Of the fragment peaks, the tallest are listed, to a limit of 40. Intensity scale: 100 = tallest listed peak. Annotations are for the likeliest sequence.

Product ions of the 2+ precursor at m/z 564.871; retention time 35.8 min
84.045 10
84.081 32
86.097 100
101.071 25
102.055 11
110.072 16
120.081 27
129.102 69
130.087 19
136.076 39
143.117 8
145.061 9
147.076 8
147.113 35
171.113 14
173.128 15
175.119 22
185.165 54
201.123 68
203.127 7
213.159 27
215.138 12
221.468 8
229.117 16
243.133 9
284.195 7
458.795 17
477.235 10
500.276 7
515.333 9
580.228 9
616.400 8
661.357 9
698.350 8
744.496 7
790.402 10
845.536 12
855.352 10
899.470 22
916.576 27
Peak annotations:
- y1 +K, 147.113
- y6, 616.400
- y7 +K, 744.496
- y8 +T, 845.536
- y9 +A, 916.576
- y9(2+), 458.795
- y10(2+) +I, 515.333
- b2 +VI, 213.159
- b3 +A, 284.195
- y1-H2O, 129.102
- y1-NH3, 130.087
- a2, 185.165
- immonium K-NH3, 84.081
- immonium L/I, 86.097
ID: VIATKVLGTVK, 0.50; else VLATKVLGTVK, 0.50
I/L variants: identical fragment masses.
Precursor neutral mass: 1127.727 Da

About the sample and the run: Sampled organism(s): Homo sapiens. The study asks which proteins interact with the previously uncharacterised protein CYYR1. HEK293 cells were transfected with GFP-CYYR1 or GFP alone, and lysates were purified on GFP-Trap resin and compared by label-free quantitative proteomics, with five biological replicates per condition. Recorded for this sample: strain: HEK293; material: cell lysate; extract: GFP-Trap affinity pull-down. Protein cleavage by trypsin. For these measurements the instrument was Q Exactive HF-X and fragmentation was done by HCD.